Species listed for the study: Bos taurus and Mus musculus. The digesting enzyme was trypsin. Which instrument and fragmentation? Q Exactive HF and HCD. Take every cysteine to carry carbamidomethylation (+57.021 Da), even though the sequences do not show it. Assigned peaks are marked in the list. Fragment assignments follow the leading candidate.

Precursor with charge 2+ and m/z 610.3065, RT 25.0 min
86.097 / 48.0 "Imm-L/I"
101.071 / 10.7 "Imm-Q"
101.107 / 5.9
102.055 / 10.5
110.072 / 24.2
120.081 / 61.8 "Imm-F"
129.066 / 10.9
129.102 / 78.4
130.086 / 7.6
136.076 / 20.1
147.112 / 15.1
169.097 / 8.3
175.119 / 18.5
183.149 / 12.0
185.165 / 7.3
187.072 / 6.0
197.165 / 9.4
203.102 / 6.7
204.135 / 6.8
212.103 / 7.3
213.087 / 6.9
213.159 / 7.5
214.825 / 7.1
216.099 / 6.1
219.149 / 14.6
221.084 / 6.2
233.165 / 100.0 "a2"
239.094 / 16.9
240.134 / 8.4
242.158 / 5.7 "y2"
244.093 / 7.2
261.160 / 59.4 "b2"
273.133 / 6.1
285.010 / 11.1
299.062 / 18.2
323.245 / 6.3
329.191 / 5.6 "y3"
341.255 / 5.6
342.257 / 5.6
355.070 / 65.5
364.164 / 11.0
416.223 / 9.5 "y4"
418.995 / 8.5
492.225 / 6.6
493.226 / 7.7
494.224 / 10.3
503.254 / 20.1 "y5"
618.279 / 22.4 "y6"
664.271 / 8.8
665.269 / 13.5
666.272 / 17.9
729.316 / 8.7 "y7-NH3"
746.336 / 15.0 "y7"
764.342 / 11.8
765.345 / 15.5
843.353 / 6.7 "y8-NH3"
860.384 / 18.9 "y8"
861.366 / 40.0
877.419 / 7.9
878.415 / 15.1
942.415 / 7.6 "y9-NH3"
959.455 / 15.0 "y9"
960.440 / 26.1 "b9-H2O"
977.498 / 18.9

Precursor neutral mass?
Taking the proton mass 1.00728 off the m/z and then multiplying by 2 gives 1218.598 Da.

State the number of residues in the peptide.
11 residues long.

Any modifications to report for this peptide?
Yes - a heavy SILAC label on K11.

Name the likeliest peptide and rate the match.
* LFVNQDSSSSK[Label:13C(6)15N(2)]	0.99